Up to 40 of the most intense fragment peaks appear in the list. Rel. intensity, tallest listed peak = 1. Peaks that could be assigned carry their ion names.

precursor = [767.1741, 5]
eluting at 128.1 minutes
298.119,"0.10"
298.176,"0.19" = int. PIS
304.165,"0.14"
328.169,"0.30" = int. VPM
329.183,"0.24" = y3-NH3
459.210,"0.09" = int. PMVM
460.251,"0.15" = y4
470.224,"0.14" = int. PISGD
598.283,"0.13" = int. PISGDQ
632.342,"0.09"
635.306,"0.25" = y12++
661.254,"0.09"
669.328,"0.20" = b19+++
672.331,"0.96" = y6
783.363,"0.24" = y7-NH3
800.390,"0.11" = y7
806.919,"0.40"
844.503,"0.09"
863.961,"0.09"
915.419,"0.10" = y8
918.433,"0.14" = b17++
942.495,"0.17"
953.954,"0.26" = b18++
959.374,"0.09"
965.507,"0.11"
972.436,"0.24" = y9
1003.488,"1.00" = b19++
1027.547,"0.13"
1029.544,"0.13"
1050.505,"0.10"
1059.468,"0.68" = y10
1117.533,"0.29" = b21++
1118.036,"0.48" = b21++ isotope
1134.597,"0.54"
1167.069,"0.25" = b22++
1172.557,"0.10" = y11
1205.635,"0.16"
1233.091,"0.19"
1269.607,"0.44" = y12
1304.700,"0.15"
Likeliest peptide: AFITHAGSHGLFEGLC[Carbamidomethyl]HAVPMVMVPISGDQPDNAQK
Estimated probability: 90%
Calculated mass: 3830.8331 Da
Mass error: +0.3 ppm
Bond coverage: 13 of 35
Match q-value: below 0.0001
Species: Dicentrarchus labrax
Observed mass: 3830.834 Da

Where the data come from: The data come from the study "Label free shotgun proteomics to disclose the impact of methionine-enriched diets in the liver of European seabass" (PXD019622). This sample is of Dicentrarchus labrax origin. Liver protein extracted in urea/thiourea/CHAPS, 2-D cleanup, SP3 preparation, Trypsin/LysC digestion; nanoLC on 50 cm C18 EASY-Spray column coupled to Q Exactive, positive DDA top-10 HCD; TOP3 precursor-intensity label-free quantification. Proteins were proteolysed with trypsin. Source instrument: Q Exactive.